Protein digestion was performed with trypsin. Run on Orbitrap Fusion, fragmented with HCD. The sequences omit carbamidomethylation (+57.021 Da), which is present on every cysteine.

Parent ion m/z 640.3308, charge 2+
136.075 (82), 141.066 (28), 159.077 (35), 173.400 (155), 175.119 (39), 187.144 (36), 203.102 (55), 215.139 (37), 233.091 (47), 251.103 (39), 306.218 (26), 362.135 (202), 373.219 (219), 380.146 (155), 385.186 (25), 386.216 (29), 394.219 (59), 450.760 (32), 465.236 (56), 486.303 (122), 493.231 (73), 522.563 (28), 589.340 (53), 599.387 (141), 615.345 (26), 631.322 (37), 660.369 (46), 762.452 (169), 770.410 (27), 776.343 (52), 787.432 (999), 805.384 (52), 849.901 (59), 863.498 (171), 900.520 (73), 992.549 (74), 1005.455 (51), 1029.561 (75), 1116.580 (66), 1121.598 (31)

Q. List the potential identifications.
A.
1. GTEETYLLPTR [99%]

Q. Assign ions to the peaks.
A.
136.08: imm. Y
141.07: b(2)-H2O
159.08: b(2)
175.12: y(1)
373.22: y(3)
486.30: y(4)
599.39: y(5)
631.32: precursor-H2O^2
762.45: y(6)
776.34: b(7)-H2O
863.50: y(7)
992.55: y(8)

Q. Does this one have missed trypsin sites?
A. There are none.

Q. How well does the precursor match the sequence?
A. Calculated m/z: 640.3301; error: +1.1 ppm.

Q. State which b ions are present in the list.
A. b2.